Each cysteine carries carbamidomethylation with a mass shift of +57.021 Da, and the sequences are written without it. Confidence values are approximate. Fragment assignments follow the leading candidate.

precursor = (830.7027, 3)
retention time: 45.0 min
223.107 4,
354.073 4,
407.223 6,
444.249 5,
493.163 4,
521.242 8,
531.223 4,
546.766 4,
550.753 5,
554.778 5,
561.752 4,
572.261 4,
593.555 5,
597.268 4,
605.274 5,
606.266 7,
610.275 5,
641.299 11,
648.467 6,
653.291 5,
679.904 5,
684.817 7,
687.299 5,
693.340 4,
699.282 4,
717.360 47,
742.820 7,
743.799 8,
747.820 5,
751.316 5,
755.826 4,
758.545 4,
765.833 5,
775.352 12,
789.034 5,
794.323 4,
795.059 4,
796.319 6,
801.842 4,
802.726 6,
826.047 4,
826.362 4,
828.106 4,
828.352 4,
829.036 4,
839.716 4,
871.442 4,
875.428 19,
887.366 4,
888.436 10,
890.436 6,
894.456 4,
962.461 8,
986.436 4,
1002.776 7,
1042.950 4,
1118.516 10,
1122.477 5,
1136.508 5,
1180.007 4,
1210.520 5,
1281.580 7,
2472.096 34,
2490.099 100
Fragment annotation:
- b4, 444.25
- y4, 521.24
- b10-H2O 2+, 550.75
- y10 2+, 561.75
- y11 2+, 605.27
- b11 2+, 641.30
- b12 2+, 684.82
- y6, 717.36
- y13 2+, 751.32
- b13-H2O 2+, 755.83
- b7, 775.35
- y14 2+, 801.84
- b15-NH3 2+, 828.35
- y8, 875.43
- b16 2+, 887.37
- b8, 888.44
- y9, 962.46
- b19 2+, 1042.95
- b10, 1118.52
- y10, 1122.48
- y20-H2O 2+, 1136.51
- y21-H2O 2+, 1180.01
- b11, 1281.58
- precursor, 2490.10
Leading candidate: ISKDDDTITEYSCSGTPVDCVK, 0.99
Modified residues: only the fixed ones | Theoretical neutral mass: 2489.0938 Da | Error: -3.0 ppm | Protein's organism: Flavobacterium johnsoniae | Neutral mass: 2489.086 Da

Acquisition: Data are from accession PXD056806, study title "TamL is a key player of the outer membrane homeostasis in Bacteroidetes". organism=Flavobacterium johnsoniae. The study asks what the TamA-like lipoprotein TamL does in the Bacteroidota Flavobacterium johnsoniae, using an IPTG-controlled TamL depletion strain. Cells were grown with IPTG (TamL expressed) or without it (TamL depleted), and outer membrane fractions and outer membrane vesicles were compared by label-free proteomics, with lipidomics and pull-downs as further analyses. The digest was prepared with trypsin. Note that the instrument was timsTOF Pro.